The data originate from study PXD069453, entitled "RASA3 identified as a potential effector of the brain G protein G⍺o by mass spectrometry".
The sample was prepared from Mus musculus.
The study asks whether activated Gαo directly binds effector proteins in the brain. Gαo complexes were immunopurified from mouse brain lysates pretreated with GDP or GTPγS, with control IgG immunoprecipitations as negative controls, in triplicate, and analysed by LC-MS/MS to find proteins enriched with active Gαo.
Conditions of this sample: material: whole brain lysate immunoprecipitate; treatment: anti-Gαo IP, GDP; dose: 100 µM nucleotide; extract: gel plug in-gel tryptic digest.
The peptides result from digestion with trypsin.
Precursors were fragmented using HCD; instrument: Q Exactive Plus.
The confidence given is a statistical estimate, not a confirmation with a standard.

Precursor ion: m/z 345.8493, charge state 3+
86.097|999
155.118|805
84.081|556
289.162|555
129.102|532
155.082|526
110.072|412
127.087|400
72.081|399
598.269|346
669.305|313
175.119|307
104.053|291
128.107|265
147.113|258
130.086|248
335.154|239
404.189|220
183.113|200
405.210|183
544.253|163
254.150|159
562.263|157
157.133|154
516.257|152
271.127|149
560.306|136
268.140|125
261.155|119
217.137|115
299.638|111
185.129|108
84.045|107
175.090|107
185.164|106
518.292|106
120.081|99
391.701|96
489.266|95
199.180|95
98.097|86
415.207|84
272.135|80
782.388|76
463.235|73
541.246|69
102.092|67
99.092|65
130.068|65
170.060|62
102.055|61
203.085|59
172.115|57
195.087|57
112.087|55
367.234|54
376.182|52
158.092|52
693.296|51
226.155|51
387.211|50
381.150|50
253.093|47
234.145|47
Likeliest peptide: (+26)-AGVLAGHDNR
P(correct): 85%
Close rivals: other [15%]
Calculated monoisotopic mass: 1034.5257 Da
Intensity explained: 51%
Bond coverage: 8 of 9
Residues whose order the peaks leave open: A1-G2
Fragment ions: immonium V (72.08), immonium L/I (86.10), immonium H (110.07), immonium R-NH3 (112.09), a2 (127.09), b2 (155.08), internal LA-CO (157.13), y1-NH3 (158.09), y1 (175.12), internal LA (185.13), internal GH (195.09), a3 (226.16), internal HD (253.09), b3 (254.15), y4^2+ (271.13), y2-NH3 (272.14), y2 (289.16), y5^2+ (299.64), y6^2+ (335.15), b4 (367.23), internal AGHD (381.15), y7^2+ (391.70), y3 (404.19), y4 (541.25), y5 (598.27), y6 (669.31), y7 (782.39)